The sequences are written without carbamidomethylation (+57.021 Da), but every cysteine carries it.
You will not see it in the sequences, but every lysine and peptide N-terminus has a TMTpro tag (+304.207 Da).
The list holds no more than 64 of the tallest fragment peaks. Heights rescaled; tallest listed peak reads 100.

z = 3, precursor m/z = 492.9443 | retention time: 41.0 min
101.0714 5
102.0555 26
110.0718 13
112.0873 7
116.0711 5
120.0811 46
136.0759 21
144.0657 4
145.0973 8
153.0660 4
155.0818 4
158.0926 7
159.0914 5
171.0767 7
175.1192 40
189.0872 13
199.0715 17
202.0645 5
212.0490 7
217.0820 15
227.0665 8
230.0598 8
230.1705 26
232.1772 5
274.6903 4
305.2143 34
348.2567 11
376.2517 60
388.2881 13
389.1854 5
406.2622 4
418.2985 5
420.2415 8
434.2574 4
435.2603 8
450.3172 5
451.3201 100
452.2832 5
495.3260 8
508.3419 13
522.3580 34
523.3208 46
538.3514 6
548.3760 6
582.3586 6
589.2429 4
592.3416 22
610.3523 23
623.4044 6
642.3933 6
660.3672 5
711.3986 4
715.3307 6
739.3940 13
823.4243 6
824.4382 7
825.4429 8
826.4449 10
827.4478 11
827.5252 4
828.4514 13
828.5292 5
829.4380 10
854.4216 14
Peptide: AFSEDTAK
Assignment confidence: high
Modified residues: only the fixed ones
Chemical formula: C53[13C]14H107N11[15N]4O21
Intensity explained: 57%
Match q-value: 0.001
Order taken from the database: none
Marked peaks:
101.0714 5 none
102.0555 26 E immonium
110.0718 13 none
112.0873 7 none
116.0711 5 none
120.0811 46 F immonium
136.0759 21 none
144.0657 4 none
145.0973 8 none
153.0660 4 none
155.0818 4 none
158.0926 7 none
159.0914 5 none
171.0767 7 none
175.1192 40 none
189.0872 13 internal-SE-CO
199.0715 17 internal-SE-H2O
202.0645 5 none
212.0490 7 none
217.0820 15 internal-SE
227.0665 8 none
230.0598 8 none
230.1705 26 none
232.1772 5 none
274.6903 4 none
305.2143 34 cleaved tag
348.2567 11 a1
376.2517 60 b1
388.2881 13 none
389.1854 5 none
406.2622 4 none
418.2985 5 none
420.2415 8 none
434.2574 4 none
435.2603 8 none
450.3172 5 none
451.3201 100 y1
452.2832 5 none
495.3260 8 a2
508.3419 13 none
522.3580 34 y2
523.3208 46 b2
538.3514 6 none
548.3760 6 none
582.3586 6 a3
589.2429 4 none
592.3416 22 b3-H2O
610.3523 23 b3
623.4044 6 y3
642.3933 6 none
660.3672 5 none
711.3986 4 a4
715.3307 6 none
739.3940 13 b4
823.4243 6 none
824.4382 7 none
825.4429 8 none
826.4449 10 none
827.4478 11 none
827.5252 4 none
828.4514 13 none
828.5292 5 none
829.4380 10 none
854.4216 14 b5

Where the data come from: The specimen is from Arabidopsis thaliana. Conditions of this sample: material: seedlings; medium: MS solid medium. The protease used was trypsin. Instrument and fragmentation method: Q Exactive HF, HCD.